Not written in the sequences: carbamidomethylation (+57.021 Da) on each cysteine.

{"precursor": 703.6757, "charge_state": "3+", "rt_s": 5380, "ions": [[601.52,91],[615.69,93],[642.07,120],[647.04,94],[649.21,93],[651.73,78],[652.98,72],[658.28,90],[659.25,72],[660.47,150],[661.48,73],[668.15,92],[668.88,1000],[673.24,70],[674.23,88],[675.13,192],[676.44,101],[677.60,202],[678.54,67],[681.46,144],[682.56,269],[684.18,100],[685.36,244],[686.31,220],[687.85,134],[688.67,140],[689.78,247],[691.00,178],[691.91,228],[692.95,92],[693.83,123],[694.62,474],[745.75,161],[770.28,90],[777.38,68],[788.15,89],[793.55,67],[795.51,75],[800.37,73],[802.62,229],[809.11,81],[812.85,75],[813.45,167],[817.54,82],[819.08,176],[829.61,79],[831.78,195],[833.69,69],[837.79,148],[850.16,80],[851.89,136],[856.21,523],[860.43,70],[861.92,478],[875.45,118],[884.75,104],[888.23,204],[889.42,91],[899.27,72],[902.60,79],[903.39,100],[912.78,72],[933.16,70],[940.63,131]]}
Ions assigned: none
ID: unknown
Precursor neutral mass: 2108.005 Da

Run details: In terms of species, the sample is from Mus musculus. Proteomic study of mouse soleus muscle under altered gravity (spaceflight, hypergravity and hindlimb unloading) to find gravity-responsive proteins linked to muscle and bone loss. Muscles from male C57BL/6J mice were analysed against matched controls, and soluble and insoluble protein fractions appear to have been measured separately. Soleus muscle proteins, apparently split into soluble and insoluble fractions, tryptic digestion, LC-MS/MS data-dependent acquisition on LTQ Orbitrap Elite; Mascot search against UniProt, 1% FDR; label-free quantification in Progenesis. Conditions of this sample: strain: C57BL/6J; material: soleus muscle; treatment: hindlimb unloading. Digestion protease: trypsin. Instrument | LTQ Orbitrap Elite. Fragment m/z values are accurate only to about 0.5.